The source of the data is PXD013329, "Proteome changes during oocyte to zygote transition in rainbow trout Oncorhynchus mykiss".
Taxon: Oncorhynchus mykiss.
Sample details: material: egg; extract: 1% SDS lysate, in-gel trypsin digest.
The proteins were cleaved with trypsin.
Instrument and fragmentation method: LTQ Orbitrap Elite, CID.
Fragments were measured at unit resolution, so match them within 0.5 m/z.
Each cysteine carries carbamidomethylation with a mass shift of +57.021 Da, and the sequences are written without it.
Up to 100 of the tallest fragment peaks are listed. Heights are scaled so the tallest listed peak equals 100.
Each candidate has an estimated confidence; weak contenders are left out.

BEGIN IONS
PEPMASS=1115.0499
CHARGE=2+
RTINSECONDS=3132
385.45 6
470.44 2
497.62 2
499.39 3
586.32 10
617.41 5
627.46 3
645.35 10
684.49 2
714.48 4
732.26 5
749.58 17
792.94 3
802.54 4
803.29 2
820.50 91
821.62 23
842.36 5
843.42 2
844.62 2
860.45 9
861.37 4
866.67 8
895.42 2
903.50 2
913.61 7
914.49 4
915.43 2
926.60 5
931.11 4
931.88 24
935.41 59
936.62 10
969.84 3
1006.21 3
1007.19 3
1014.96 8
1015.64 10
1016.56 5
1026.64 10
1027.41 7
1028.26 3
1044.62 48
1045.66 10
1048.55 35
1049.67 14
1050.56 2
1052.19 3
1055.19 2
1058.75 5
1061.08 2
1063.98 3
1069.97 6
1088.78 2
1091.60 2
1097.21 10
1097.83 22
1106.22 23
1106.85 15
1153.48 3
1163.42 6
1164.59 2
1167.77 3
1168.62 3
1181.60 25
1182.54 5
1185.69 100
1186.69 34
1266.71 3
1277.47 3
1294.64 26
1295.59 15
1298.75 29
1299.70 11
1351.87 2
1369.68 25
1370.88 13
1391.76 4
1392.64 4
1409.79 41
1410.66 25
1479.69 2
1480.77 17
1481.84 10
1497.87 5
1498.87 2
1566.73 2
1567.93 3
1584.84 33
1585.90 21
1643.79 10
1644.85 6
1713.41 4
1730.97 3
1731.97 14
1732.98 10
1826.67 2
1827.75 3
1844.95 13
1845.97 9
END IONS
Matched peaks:
mz,ion
385.45,y3 +PLR
499.39,y4 +N
586.32,y5 +S
820.50,y7 +AY
935.41,y8 +D
1048.55,y9 +L
1185.69,y10 +H
1298.75,y11 +I
1369.68,y12 +A
1497.87,y13 +Q
1584.84,y14 +S
792.94,y14²⁺
1731.97,y15 +F
866.67,y15²⁺
1014.96,y17²⁺ +CH
1058.75,y18²⁺ +S
645.35,b5
860.45,b7 +SQ
1044.62,b9 +AI
1181.60,b10 +H
1294.64,b11 +L
1409.79,b12 +D
1480.77,b13 +A
1643.79,b14 +Y
1730.97,b15 +S
1844.95,b16 +N
802.54,y7-H2O
1167.77,y10-H2O
1168.62,y10-NH3
1351.87,y12-H2O
1567.93,y14-NH3
627.46,b5-H2O
714.48,b6-H2O
842.36,b7-H2O
913.61,b8-H2O
1026.64,b9-H2O
1391.76,b12-H2O
1392.64,b12-NH3
617.41,a5
903.50,a8
1266.71,a11
749.58,y6 or y13²⁺
1106.22,precursor-H2O²⁺
821.62,y7 13C
861.37,b7 13C
1045.66,b9 13C
1049.67,y9 13C
1182.54,b10 13C
1186.69,y10 13C
1295.59,b11 13C
1299.70,y11 13C
1370.88,y12 13C
1410.66,b12 13C
1481.84,b13 13C
1498.87,y13 13C
1585.90,y14 13C
1644.85,b14 13C
1732.98,y15 13C
1845.97,b16 13C
Best candidate: LSCHFSQAIHLDAYSNPLR
Match confidence: 0.99
Elemental formula: C98H149N29O29S
Calculated monoisotopic mass: 2228.0797 Da
Intensity explained: 83%
Neutral mass: 2228.085 Da